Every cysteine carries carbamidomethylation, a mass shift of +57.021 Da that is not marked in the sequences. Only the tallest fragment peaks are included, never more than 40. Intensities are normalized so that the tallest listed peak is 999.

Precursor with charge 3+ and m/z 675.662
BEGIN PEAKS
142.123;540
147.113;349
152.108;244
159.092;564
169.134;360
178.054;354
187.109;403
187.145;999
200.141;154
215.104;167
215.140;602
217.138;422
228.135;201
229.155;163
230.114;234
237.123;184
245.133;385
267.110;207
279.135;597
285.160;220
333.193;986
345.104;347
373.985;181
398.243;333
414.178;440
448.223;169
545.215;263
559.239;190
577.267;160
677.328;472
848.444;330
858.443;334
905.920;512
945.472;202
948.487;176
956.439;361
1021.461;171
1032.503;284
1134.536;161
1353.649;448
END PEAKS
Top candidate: LTDDNLPSHSSPALEDWK
Confidence: firm
Mods: none; Elemental formula: C88H133N23O32; Calculated monoisotopic mass: 2023.9487 Da; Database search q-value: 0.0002; Protein: Peptide-N(4)-(N-acetyl-beta-glucosaminyl)asparagine amidase (NEMVEDRAFT_v1g129845, A7SSF4); Protein's organism: Nematostella vectensis; Precursor neutral mass: 2023.964 Da
Annotation:
m/z 147.113: y1
m/z 159.092: Imm-W
m/z 187.145: a2
m/z 200.141: internal NL-CO
m/z 215.140: b2
m/z 228.135: internal NL
m/z 333.193: y2
m/z 345.104: internal DDN
m/z 448.223: y3
m/z 559.239: b5
m/z 577.267: y4
m/z 677.328: y12++
m/z 858.443: y7
m/z 905.920: y16++
m/z 945.472: y8
m/z 956.439: y17++
m/z 1032.503: y9
m/z 1353.649: y12

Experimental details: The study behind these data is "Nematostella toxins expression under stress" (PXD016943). The specimen is from Nematostella vectensis. Sample details: material: whole polyps (3 females pooled); strain: North Carolina population; treatment: control (20 °C, normal conditions). Peptides were produced with trypsin as the protease. Instrument used: Q Exactive. Fragmentation used: HCD.